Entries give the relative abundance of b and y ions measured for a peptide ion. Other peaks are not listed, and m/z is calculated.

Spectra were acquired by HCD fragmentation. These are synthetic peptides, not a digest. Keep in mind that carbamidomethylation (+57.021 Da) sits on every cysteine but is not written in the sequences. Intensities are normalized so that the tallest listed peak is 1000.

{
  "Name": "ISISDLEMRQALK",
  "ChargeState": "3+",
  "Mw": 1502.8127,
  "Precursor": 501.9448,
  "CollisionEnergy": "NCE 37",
  "ms2": [[147.113, 580, "y1"], [201.123, 974, "b2"], [260.197, 244, "y2"], [331.234, 72, "y3"], [373.721, 37, "y6^2"], [494.784, 259, "y8^2"], [552.298, 168, "y9^2"], [587.300, 32, "b10^2"], [595.814, 747, "y10^2"], [615.394, 127, "y5"], [652.356, 224, "y11^2"], [695.872, 457, "y12^2"], [746.434, 497, "y6"], [875.477, 539, "y7"], [988.561, 401, "y8"], [1045.535, 159, "b9"], [1103.588, 348, "y9"], [1173.593, 158, "b10"], [1190.620, 1000, "y10"], [1244.630, 93, "b11"]]
}

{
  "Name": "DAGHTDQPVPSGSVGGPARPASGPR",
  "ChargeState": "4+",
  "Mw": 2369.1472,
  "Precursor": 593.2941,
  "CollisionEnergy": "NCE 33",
  "ms2": [[175.119, 8, "y1"], [187.071, 11, "b2"], [244.093, 2, "b3"], [272.172, 5, "y2"], [329.193, 3, "y3"], [363.146, 62, "b7^2"], [381.152, 16, "b4"], [411.672, 88, "b8^2"], [416.225, 2, "y4"], [454.757, 4, "y9^2"], [461.207, 14, "b9^2"], [482.199, 17, "b5"], [483.267, 9, "y10^2"], [483.923, 88, "y16^3"], [509.733, 6, "b10^2"], [511.778, 46, "y11^2"], [561.312, 18, "y12^2"], [584.315, 21, "y6"], [597.226, 31, "b6"], [604.828, 12, "y13^2"], [630.326, 2, "y20^3"], [633.339, 66, "y14^2"], [676.855, 106, "y15^2"], [725.285, 174, "b7"], [725.381, 1000, "y16^2"], [774.916, 6, "y17^2"], [822.338, 7, "b8"], [921.406, 24, "b9"], [1018.459, 4, "b10"]]
}

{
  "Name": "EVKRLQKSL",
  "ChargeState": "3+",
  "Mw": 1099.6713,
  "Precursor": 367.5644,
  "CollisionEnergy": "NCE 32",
  "ms2": [[132.102, 562, "y1"], [219.134, 339, "y2"], [257.161, 44, "b4^2"], [347.229, 139, "y3"], [372.740, 163, "y6^2"], [436.787, 464, "y7^2"], [441.780, 319, "b7^2"], [485.296, 1000, "b8^2"], [486.322, 141, "y8^2"], [754.457, 194, "b6"]]
}

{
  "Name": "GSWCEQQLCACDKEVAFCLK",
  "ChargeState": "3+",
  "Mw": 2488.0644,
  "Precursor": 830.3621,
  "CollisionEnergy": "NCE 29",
  "ms2": [[145.061, 60, "b2"], [147.113, 134, "y1"], [260.197, 84, "y2"], [331.140, 88, "b3"], [420.228, 247, "y3"], [567.296, 256, "y4"], [635.302, 118, "y10^2"], [638.333, 314, "y5"], [670.820, 250, "y11^2"], [737.401, 158, "y6"], [748.272, 49, "b6"], [750.836, 604, "y12^2"], [807.378, 489, "y13^2"], [866.444, 143, "y7"], [871.407, 430, "y14^2"], [935.436, 425, "y15^2"], [994.539, 104, "y8"], [999.958, 712, "y16^2"], [1079.973, 1000, "y17^2"], [1109.566, 83, "y9"], [1173.013, 90, "y18^2"], [1269.597, 116, "y10"], [1340.634, 126, "y11"], [1500.664, 166, "y12"], [1613.748, 67, "y13"]]
}

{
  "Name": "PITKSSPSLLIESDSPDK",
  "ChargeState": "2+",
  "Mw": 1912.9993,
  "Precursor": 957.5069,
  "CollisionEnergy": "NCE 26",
  "ms2": [[211.144, 126, "b2"], [312.192, 266, "b3"], [359.193, 141, "y3"], [440.287, 356, "b4"], [446.225, 402, "y4"], [527.319, 244, "b5"], [614.351, 418, "b6"], [648.284, 125, "y6"], [777.326, 188, "y7"], [801.915, 163, "y15^2"], [852.439, 1000, "y16^2"], [884.454, 261, "b17^2"], [890.410, 147, "y8"], [908.981, 47, "y17^2"], [911.520, 71, "b9"], [1003.494, 138, "y9"], [1024.604, 143, "b10"], [1137.688, 133, "b11"], [1266.730, 47, "b12"], [1300.663, 599, "y12"], [1387.695, 312, "y13"], [1468.789, 158, "b14"], [1474.727, 521, "y14"]]
}

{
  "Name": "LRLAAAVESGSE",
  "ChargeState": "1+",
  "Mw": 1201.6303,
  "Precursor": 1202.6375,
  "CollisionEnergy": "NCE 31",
  "ms2": [[270.192, 209, "b2"], [379.146, 90, "y4"], [383.277, 142, "b3"], [454.314, 108, "b4"], [508.189, 80, "y5"], [525.351, 132, "b5"], [596.388, 141, "b6"], [607.257, 66, "y6"], [678.294, 69, "y7"], [695.456, 91, "b7"], [824.499, 1000, "b8"], [911.531, 105, "b9"], [933.452, 49, "y10"], [968.552, 67, "b10"], [1055.584, 269, "b11"], [1089.553, 51, "y11"]]
}

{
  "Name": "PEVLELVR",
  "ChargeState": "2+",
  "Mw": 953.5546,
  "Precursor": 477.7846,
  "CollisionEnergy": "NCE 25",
  "ms2": [[175.119, 120, "y1"], [227.103, 872, "b2"], [274.187, 50, "y2"], [326.171, 399, "b3"], [387.271, 95, "y3"], [439.255, 119, "b4"], [516.314, 344, "y4"], [568.298, 49, "b5"], [629.398, 600, "y5"], [681.382, 54, "b6"], [728.466, 1000, "y6"], [857.509, 440, "y7"]]
}

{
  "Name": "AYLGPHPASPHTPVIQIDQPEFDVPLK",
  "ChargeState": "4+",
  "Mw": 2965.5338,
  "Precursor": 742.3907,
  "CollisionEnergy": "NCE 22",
  "ms2": [[147.113, 29, "y1"], [235.108, 88, "b2"], [260.197, 6, "y2"], [348.192, 23, "b3"], [357.250, 247, "y3"], [359.710, 7, "y6^2"], [405.213, 9, "b4"], [456.318, 61, "y4"], [472.758, 1000, "y8^2"], [513.609, 19, "b15^3"], [536.787, 62, "y9^2"], [556.295, 242, "b16^3"], [564.783, 9, "b11^2"], [571.345, 47, "y5"], [593.990, 75, "b17^3"], [615.307, 43, "b12^2"], [632.332, 119, "b18^3"], [639.325, 11, "b6"], [650.843, 23, "y11^2"], [663.833, 4, "b13^2"], [675.018, 39, "b19^3"], [707.369, 13, "b20^3"], [713.367, 148, "b14^2"], [714.872, 21, "y12^2"], [718.413, 120, "y6"], [736.378, 9, "b7"], [750.383, 10, "b21^3"], [769.909, 318, "b15^2"], [771.414, 26, "y13^2"], [799.406, 5, "b22^3"], [820.948, 7, "y14^2"], [822.432, 9, "y22^3"], [833.939, 704, "b16^2"], [837.748, 10, "b23^3"], [847.456, 70, "y7"], [869.475, 12, "y15^2"], [890.481, 228, "b17^2"], [911.485, 9, "y25^3"], [944.509, 646, "y8"], [947.994, 252, "b18^2"], [1012.023, 380, "b19^2"], [1072.567, 45, "y9"], [1125.071, 11, "b21^2"], [1128.558, 6, "b11"], [1187.594, 49, "y10"], [1229.606, 17, "b12"], [1256.119, 14, "b23^2"], [1300.678, 12, "y11"], [1538.811, 4, "b15"]]
}

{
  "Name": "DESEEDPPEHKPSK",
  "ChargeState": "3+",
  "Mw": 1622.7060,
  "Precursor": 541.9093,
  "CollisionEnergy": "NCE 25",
  "ms2": [[245.077, 500, "b2"], [331.198, 54, "y3"], [332.109, 50, "b3"], [411.727, 62, "y7^2"], [460.253, 984, "y8^2"], [461.151, 109, "b4"], [517.767, 92, "y9^2"], [582.288, 134, "y10^2"], [646.810, 232, "y11^2"], [690.326, 1000, "y12^2"], [705.221, 82, "b6"], [919.500, 126, "y8"]]
}

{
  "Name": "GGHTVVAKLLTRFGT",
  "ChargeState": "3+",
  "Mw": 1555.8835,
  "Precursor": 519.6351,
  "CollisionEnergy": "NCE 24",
  "ms2": [[120.066, 94, "y1"], [177.087, 15, "y2"], [252.109, 327, "b3"], [311.669, 16, "b7^2"], [324.155, 35, "y3"], [347.698, 41, "y6^2"], [353.157, 169, "b4"], [375.716, 256, "b8^2"], [404.240, 255, "y7^2"], [432.259, 813, "b9^2"], [452.225, 182, "b5"], [468.287, 233, "y8^2"], [488.801, 376, "b10^2"], [503.806, 122, "y9^2"], [539.324, 33, "b11^2"], [551.294, 290, "b6"], [553.340, 192, "y10^2"], [581.304, 868, "y5"], [602.874, 267, "y11^2"], [617.375, 57, "b12^2"], [622.331, 542, "b7"], [653.398, 721, "y12^2"], [694.388, 1000, "y6"], [719.420, 50, "b14^2"], [750.426, 204, "b8"], [750.438, 204, "y14^2"], [807.472, 577, "y7"], [863.510, 27, "b9"], [935.567, 32, "y8"]]
}

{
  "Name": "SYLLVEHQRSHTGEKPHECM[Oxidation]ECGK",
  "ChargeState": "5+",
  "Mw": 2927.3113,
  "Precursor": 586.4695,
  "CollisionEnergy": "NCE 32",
  "ms2": [[147.113, 125, "y1"], [204.134, 159, "y2"], [251.103, 1000, "b2"], [364.165, 203, "y3"], [493.200, 75, "y12^3"], [493.208, 75, "y4"], [526.883, 57, "y13^3"], [546.606, 70, "b14^3"], [582.218, 229, "y9^2"], [696.300, 223, "y17^3"], [739.297, 104, "y12^2"], [741.986, 455, "y18^3"], [785.000, 673, "y19^3"], [789.821, 151, "y13^2"], [800.274, 104, "y6"], [818.023, 872, "y20^3"], [855.718, 277, "y21^3"], [855.725, 277, "b21^3"], [929.316, 152, "y7"], [1163.428, 187, "y9"]]
}

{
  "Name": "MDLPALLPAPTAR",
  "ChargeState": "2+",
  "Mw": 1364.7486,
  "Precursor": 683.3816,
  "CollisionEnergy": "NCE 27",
  "ms2": [[175.119, 10, "y1"], [247.075, 156, "b2"], [306.677, 9, "y6^2"], [360.159, 76, "b3"], [363.219, 4, "y7^2"], [444.257, 32, "y4"], [457.212, 16, "b4"], [503.806, 316, "y10^2"], [515.294, 18, "y5"], [528.249, 67, "b5"], [560.348, 61, "y11^2"], [612.346, 1000, "y6"], [641.333, 133, "b6"], [725.430, 280, "y7"], [754.417, 84, "b7"], [838.515, 118, "y8"], [909.552, 66, "y9"], [922.507, 4, "b9"], [1006.604, 268, "y10"], [1119.688, 8, "y11"], [1234.715, 8, "y12"]]
}

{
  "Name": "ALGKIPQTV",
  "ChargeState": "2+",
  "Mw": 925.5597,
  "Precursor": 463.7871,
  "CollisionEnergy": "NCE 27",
  "ms2": [[118.086, 196, "y1"], [185.128, 474, "b2"], [219.134, 385, "y2"], [242.150, 55, "b3"], [347.193, 44, "y3"], [354.724, 87, "b7^2"], [370.245, 80, "b4"], [405.248, 99, "b8^2"], [428.269, 47, "y8^2"], [444.245, 472, "y4"], [483.329, 269, "b5"], [557.329, 101, "y5"], [580.382, 47, "b6"], [708.440, 346, "b7"], [742.446, 1000, "y7"], [809.488, 166, "b8"]]
}